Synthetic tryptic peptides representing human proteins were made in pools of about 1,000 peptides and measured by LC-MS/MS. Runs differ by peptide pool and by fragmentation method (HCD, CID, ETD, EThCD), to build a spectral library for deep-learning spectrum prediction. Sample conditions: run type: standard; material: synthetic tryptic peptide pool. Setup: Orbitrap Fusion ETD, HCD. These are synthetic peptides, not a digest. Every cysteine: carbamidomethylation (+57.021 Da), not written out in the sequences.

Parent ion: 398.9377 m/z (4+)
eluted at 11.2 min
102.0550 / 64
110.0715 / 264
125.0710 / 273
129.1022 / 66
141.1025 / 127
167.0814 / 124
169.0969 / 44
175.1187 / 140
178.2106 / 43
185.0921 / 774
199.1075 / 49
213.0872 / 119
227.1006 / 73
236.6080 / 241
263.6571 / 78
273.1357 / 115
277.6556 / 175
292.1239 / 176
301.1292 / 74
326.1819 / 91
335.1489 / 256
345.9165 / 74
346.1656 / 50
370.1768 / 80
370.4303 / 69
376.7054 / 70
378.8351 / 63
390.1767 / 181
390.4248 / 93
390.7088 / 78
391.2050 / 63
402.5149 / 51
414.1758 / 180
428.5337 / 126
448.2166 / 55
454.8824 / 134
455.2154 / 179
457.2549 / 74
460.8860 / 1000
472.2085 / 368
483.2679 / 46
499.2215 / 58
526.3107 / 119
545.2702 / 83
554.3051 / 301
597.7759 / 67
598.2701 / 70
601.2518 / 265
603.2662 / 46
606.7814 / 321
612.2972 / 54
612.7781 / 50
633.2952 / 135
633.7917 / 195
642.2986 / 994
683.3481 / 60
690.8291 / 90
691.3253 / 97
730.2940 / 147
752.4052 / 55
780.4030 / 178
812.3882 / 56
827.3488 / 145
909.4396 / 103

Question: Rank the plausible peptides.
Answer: DPPASRAAPEEHCR
Confidence: 99%

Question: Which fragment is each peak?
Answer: 460.8860 (y12+++) | 642.2986 (y11++) | 185.0921 (a2) | 472.2085 (y3) | 606.7814 (y10++) | 554.3051 (internal PASRAA) | 601.2518 (y4) | 110.0715 (imm. H) | 335.1489 (y2) | 236.6080 (y3++) | 633.7917 (y11-NH3++) | 414.1758 (y6++) | 730.2940 (y5) | 827.3488 (y6) | 175.1187 (y1) | 633.2952 (y11-H2O++) | 141.1025 (internal PA-CO) | 428.5337 (y11+++) | 213.0872 (b2) | 691.3253 (y12++ isotope) | 690.8291 (y12++) | 370.1768 (y13++++) | 301.1292 (y4++) | 345.9165 (y12++++) | 227.1006 (internal PE) | 598.2701 (y10-NH3++) | 370.4303 (y13++++ isotope) | 597.7759 (y10-H2O++) | 102.0550 (imm. E) | 346.1656 (y12++++ isotope) | 199.1075 (internal PE-CO) | 483.2679 (internal PASRA) | 169.0969 (internal PA)